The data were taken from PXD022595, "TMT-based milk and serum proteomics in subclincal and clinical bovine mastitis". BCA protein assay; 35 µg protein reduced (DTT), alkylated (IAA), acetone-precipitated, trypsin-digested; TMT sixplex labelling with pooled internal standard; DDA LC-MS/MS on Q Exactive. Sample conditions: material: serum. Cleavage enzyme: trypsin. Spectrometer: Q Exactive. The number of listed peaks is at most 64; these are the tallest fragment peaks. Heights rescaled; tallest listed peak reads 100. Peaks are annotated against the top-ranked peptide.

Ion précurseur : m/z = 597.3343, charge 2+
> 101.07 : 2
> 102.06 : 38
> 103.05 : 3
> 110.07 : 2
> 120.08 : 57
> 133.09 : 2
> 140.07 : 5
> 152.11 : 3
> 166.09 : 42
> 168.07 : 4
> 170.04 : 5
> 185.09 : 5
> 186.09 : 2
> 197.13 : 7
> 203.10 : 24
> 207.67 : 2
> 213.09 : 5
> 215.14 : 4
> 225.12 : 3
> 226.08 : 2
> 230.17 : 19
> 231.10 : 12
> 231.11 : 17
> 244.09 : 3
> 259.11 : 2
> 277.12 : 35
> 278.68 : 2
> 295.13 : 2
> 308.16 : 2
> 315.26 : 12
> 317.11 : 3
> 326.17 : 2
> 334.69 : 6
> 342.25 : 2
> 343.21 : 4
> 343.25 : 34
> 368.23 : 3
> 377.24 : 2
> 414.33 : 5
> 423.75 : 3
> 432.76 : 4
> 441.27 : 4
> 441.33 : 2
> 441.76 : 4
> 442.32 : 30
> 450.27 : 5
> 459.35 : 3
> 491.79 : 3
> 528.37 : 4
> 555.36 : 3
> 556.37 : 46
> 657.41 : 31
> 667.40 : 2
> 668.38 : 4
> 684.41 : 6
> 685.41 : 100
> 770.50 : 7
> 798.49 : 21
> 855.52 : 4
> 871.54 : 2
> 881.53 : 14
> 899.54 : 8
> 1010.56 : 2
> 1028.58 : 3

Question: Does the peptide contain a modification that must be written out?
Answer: Yes, this peptide carries a TMT 6/10/11-plex tag on the N-terminus.

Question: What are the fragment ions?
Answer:
y1+ 166.09
y2+ 295.13
b1+ 343.25
b2+ 442.32
b3+ 556.37
b4+ 685.41
b5+ 798.49
b6+ 899.54
b7+ 1028.58
y2-H2O+ 277.12
b4-H2O+ 667.40
b4-NH3+ 668.38
b6-H2O+ 881.53
b7-H2O+ 1010.56
a1+ 315.26
a2+ 414.33
a3+ 528.37
a4+ 657.41
a5+ 770.50
a6+ 871.54
internal LT-H2O 197.13
internal TE-CO 203.10
internal TE-H2O 213.09
internal LT 215.14
internal NE-H2O 226.08
internal TE 231.10
internal NE 244.09
Imm-E 102.06
Imm-F 120.08
intact tag 230.17

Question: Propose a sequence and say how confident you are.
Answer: [+229.1629]-LVNELTEF - 0.99

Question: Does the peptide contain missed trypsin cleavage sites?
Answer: None.

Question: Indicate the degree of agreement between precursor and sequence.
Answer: Calculation gives m/z 597.3344, hence an error of -0.2 ppm.